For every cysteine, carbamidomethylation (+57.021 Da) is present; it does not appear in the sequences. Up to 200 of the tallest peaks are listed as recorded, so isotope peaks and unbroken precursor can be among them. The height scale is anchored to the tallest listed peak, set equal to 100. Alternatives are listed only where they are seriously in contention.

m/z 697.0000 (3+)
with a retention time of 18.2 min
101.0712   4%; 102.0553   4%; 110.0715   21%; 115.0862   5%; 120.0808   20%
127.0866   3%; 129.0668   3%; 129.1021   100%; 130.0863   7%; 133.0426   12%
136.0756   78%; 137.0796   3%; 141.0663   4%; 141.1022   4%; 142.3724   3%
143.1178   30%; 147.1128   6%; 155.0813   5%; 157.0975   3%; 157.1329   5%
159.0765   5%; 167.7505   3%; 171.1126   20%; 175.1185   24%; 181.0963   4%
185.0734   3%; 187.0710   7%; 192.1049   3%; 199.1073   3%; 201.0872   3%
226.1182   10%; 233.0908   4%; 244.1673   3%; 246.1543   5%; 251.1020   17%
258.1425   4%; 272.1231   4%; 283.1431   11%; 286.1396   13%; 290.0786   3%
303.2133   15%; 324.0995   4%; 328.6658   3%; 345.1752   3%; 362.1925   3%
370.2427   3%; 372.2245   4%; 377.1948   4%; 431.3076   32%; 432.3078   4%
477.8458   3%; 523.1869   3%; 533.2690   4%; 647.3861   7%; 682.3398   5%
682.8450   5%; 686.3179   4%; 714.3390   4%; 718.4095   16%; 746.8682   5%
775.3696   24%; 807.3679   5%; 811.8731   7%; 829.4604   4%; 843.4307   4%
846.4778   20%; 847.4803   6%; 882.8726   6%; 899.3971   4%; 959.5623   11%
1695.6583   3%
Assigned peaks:
- 147.1128: y1 +K
- 303.2133: y2 +R
- 431.3076: y3 +K
- 647.3861: y5 +TD
- 846.4778: y7 +QA
- 959.5623: y8 +I
- 171.1126: b2 +VA
- 286.1396: b3 +D
- 129.1021: y1-H2O
- 130.0863: y1-NH3
- 143.1178: a2
- 258.1425: a3
- 345.1752: internal-TDK
- 101.0712: imm. Q
- 102.0553: imm. E
- 133.0426: imm. C(cam)
- 136.0756: imm. Y
- 137.0796: imm. Y M+1
- 432.3078: y3 M+1
- 847.4803: y7 M+1
Top candidate: VADYCENNYIQATDKRK via the M+1 peak
Reliability: 90%
Mods: only the fixed ones
Theoretical neutral mass: 2086.9742 Da
Explained intensity: 55%
Cleavages seen: 8 of 16
Protein: Abl interactor 1 (ABI1, Q8IZP0)
Taxon: Homo sapiens
Observed mass: 2087.978 Da (M+1 peak)
Residues the ladder does not order: V1-A2, Y4-Y9, Q11-A12, T13-D14

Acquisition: Sample from Homo sapiens. Sample conditions: material: primary fibroblasts; treatment: interleukin 1-beta; extract: cytoplasmic fraction; method: Q Exactive, data-dependent, label-free. Digestion protease: trypsin. The spectra were recorded with HCD fragmentation.